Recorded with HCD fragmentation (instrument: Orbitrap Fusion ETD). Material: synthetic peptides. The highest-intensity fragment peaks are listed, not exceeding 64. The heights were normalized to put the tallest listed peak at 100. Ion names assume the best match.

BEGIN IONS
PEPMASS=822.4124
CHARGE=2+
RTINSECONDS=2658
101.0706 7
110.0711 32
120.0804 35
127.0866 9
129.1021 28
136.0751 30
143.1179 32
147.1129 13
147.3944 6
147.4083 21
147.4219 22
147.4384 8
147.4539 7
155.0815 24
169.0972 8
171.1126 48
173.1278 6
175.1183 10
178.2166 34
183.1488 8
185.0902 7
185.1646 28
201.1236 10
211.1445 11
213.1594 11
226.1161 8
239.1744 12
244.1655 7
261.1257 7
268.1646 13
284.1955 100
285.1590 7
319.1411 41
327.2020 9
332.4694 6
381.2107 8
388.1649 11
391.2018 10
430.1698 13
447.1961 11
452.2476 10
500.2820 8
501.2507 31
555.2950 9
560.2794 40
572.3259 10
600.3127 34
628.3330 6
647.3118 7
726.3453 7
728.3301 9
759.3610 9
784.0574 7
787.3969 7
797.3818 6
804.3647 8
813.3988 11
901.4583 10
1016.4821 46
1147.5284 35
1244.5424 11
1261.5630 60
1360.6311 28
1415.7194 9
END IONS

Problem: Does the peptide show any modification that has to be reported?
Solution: The answer is no.

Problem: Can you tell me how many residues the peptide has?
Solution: It has 14 residues.

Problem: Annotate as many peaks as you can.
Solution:
101.0706  immonium Q
110.0711  immonium H
136.0751  immonium Y
143.1179  a_2
171.1126  b_2
185.1646  LV-CO internal
213.1594  LV internal
284.1955  b_3
319.1411  y_2
327.2020  LVN internal
430.1698  y_3-NH3
447.1961  y_3
560.2794  y_4
628.3330  b_6
726.3453  b_7-NH3
787.3969  y_6
813.3988  parent-H2O^2
901.4583  y_7
1016.4821  y_8
1147.5284  y_9
1244.5424  y_10-NH3
1261.5630  y_10
1360.6311  y_11

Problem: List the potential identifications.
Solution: GILVNMDNNIIQHY
Posterior probability: 99%
Alternatives: -

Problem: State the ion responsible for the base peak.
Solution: For m/z 284.1955, the assignment is b_3: the first 3 residues (GIL), charge 1+.

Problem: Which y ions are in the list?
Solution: y2, y3, y4, y6, y7, y8, y9, y10 and y11.